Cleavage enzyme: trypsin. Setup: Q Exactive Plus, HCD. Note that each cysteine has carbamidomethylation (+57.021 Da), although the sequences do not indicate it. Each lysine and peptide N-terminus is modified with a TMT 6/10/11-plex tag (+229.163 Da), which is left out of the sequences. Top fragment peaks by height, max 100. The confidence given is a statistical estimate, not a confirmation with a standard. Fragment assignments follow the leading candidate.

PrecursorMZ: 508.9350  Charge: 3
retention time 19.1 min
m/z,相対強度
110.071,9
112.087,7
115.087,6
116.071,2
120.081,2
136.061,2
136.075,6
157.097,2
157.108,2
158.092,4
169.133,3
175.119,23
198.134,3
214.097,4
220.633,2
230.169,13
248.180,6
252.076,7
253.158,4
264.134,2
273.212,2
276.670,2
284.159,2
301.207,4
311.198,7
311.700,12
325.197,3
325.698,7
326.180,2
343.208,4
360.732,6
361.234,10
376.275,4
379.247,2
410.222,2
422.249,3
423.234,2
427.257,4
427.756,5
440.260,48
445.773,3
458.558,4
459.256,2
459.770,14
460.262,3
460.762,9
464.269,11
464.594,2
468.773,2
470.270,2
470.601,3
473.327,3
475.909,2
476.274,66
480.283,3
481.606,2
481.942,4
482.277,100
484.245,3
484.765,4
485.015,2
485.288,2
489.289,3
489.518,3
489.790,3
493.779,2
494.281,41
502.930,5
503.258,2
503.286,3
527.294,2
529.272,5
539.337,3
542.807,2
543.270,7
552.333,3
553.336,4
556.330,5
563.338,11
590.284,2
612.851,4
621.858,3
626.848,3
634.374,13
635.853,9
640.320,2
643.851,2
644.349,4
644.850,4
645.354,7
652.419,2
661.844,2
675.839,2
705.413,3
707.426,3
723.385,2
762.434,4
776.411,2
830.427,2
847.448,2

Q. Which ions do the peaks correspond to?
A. 112.087 = imm. R-NH3; 136.075 = imm. Y; 157.108 = y1-H2O; 158.092 = y1-NH3; 175.119 = y1; 220.633 = y4++; 230.169 = intact tag; 273.212 = a1; 301.207 = b1; 325.197 = y3-H2O; 326.180 = y3-NH3; 343.208 = y3; 422.249 = y4-H2O; 423.234 = y4-NH3; 440.260 = y4; 459.770 = b7++; 464.269 = b2; 476.274 = precursor-H3PO4+++; 482.277 = y10-H3PO4++; 494.281 = b8-H3PO4++; 502.930 = precursor-H2O+++; 503.258 = precursor-NH3+++; 542.807 = b9-H3PO4++; 543.270 = b8++; 563.338 = b3; 626.848 = b11-H3PO4++; 634.374 = b4; 640.320 = b10++; 675.839 = b11++; 705.413 = b5; 762.434 = b6

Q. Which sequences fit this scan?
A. AYVAAGRS[+79.9663]PPAR 0.99

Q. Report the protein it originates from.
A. Nuclear factor of activated T-cells, cytoplasmic 2 (nfatc2b, E7F069), residues 738 to 749.

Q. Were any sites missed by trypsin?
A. 1 (after R7).